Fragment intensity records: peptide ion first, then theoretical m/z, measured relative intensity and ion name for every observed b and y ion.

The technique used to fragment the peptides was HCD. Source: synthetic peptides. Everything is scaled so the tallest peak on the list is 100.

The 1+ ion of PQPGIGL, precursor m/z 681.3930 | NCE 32
1) 456.282:100 y5
2) 226.119:22 b2
3) 302.207:6 y3
4) 380.193:5 b4
5) 493.277:5 b5
6) 189.123:3 y2
7) 359.229:3 y4
8) 550.298:1 b6
9) 584.340:1 y6

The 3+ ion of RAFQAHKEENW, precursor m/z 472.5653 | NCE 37
1) 711.369:100 b6
2) 574.310:89 b5
3) 484.757:69 b8++
4) 420.235:64 b7++
5) 549.278:55 b9++
6) 503.272:54 b4
7) 205.097:38 y1
8) 375.214:36 b3
9) 356.188:26 b6++
10) 228.146:17 b2
11) 606.299:13 b10++
12) 839.464:13 b7
13) 252.140:6 b4++
14) 705.320:3 y5
15) 968.506:3 b8

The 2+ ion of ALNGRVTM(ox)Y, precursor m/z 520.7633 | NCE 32
1) 856.398:100 y7
2) 185.128:26 b2
3) 742.355:25 y6
4) 182.081:22 y1
5) 712.410:13 b7
6) 859.445:12 b8
7) 329.117:9 y2
8) 611.362:6 b6
9) 512.294:5 b5
10) 969.482:4 y8
11) 299.171:3 b3
12) 430.164:3 y3
13) 685.334:2 y5

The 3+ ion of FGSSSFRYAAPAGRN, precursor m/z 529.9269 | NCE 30
1) 720.853:100 y14++
2) 692.342:69 y13++
3) 514.273:43 y5
4) 257.640:32 y5++
5) 205.097:27 b2
6) 648.826:27 y12++
7) 605.310:17 y11++
8) 417.220:9 y4
9) 585.310:8 y6
10) 561.794:7 y10++
11) 1074.500:6 b10
12) 292.129:5 b3
13) 346.183:4 y3
14) 1003.463:3 b9
15) 133.061:2 y1
16) 293.159:2 y6++
17) 502.235:2 b9++
18) 656.347:2 y7
19) 819.411:2 y8
20) 466.717:1 b8++
21) 769.363:1 b7

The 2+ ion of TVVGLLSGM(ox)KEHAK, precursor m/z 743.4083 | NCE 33
1) 201.123:100 b2
2) 903.435:49 y8
3) 643.350:38 y12++
4) 1016.519:36 y9
5) 1186.625:30 y11
6) 357.213:26 b4
7) 593.816:22 y11++
8) 355.209:19 y3
9) 816.403:17 y7
10) 1285.693:15 y12
11) 147.113:14 y1
12) 218.150:13 y2
13) 470.297:13 b5
14) 508.763:10 y9++
15) 300.192:9 b3
16) 484.251:8 y4
17) 612.346:7 y5
18) 634.837:7 b12++
19) 565.305:6 y10++
20) 1129.603:6 y10
21) 452.221:3 y8++
22) 583.381:3 b6
23) 1131.608:2 b11

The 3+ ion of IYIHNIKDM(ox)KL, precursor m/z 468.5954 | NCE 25
1) 645.847:100 y10++
2) 564.316:86 y9++
3) 507.774:36 y8++
4) 277.155:18 b2
5) 877.481:9 y7
6) 407.232:7 y3
7) 499.277:7 b8++
8) 132.102:6 y1
9) 636.842:6 b10++
10) 522.259:3 y4
11) 650.354:3 y5
12) 260.197:2 y2
13) 439.244:2 y7++
14) 641.341:2 b5
15) 763.438:1 y6
16) 1014.540:1 y8

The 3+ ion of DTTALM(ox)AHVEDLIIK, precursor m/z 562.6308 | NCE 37
1) 147.113:100 y1
2) 260.197:88 y2
3) 217.082:45 b2
4) 829.503:33 y7
5) 649.363:29 y11++
6) 730.435:26 y6
7) 592.821:23 y10++
8) 483.785:22 y8++
9) 486.365:22 y4
10) 1037.599:20 y9
11) 684.881:19 y12++
12) 966.562:17 y8
13) 519.303:15 y9++
14) 373.281:10 y3
15) 735.405:8 y13++
16) 601.392:7 y5
17) 1184.634:5 y10

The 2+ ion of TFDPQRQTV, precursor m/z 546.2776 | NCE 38
1) 728.405:100 y6
2) 843.432:19 y7
3) 249.123:11 b2
4) 364.706:9 y6++
5) 364.150:7 b3
6) 503.294:6 y4
7) 219.134:4 y2
8) 631.352:4 y5
9) 745.363:3 b6

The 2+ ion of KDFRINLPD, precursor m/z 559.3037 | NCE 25
1) 231.098:100 y2
2) 887.510:57 b7
3) 444.259:25 b7++
4) 492.785:25 b8++
5) 989.505:17 y8
6) 874.478:11 y7
7) 344.182:7 y3
8) 244.129:6 b2
9) 774.426:6 b6
10) 437.743:1 y7++
11) 547.299:1 b4
12) 660.383:1 b5
13) 727.410:1 y6

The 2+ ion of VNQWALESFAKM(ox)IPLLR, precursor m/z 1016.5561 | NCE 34
1) 498.340:100 y4
2) 342.177:94 b3
3) 1191.692:55 y10
4) 175.119:46 y1
5) 1320.734:44 y11
6) 1433.818:32 y12
7) 1504.856:32 y13
8) 214.119:31 b2
9) 599.294:29 b5
10) 528.257:24 b4
11) 611.424:24 y5
12) 957.591:24 y8
13) 1104.660:18 y9
14) 758.459:16 y6
15) 886.554:14 y7
16) 845.971:13 y14++
17) 841.420:12 b7
18) 967.022:9 y16++
19) 752.931:8 y13++
20) 288.203:7 y2
21) 712.378:7 b6
22) 929.500:7 b16++

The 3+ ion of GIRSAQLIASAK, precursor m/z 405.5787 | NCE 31
1) 376.219:100 y4
2) 613.342:82 b6
3) 147.113:78 y1
4) 489.303:65 y5
5) 726.426:45 b7
6) 305.182:40 y3
7) 171.113:38 b2
8) 218.150:31 y2
9) 485.283:26 b5
10) 602.387:24 y6
11) 522.812:11 y10++
12) 307.174:9 b6++
13) 327.214:8 b3
14) 363.716:7 b7++
15) 414.246:6 b4
16) 245.155:4 y5++
17) 499.293:3 b10++